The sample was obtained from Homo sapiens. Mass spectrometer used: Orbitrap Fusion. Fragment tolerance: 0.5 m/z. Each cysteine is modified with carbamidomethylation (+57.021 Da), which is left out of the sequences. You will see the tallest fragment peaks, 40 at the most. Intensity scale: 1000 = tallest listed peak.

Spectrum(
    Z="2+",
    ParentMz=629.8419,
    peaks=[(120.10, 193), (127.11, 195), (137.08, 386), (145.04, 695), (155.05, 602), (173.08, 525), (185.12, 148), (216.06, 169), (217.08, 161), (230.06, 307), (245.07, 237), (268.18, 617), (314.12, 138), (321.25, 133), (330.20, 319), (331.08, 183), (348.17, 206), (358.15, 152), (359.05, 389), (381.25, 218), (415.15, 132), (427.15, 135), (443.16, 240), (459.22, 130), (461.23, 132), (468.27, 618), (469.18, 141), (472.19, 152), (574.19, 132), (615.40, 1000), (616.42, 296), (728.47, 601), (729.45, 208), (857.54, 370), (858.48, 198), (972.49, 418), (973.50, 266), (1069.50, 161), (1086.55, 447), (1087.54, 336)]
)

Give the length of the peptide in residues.
The peptide has 11 residues.

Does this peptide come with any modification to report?
Yes. To be listed: a heavy SILAC label on K11.

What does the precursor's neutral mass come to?
1257.669 Da, found by subtracting 1.00728 from the m/z and multiplying the difference by 2.

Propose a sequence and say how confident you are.
- ATNDEIFSILK[Label:13C(6)15N(2)] 99%

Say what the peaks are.
y1 (155.05) | y2 (268.18) | y3 (381.25) | y4 (468.27) | y5 (615.40) | y6 (728.47) | y7 (857.54) | y8 (972.49) | y9 (1086.55) | b2 (173.08) | y1-H2O (137.08) | y9-NH3 (1069.50) | a2 (145.04) | Imm-F (120.10) | y4 M+1 (469.18) | y5 M+1 (616.42) | y6 M+1 (729.45) | y7 M+1 (858.48) | y8 M+1 (973.50) | y9 M+1 (1087.54)

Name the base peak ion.
The peak at m/z 615.40 comes from y5, that is, the last 5 residues (FSILK), charge 1+.

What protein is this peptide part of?
Nuclear cap-binding protein subunit 1 (NCBP1, Q09161), residues 512 to 522.

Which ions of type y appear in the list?
y1, y2, y3, y4, y5, y6, y7, y8 and y9.

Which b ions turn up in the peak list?
b2.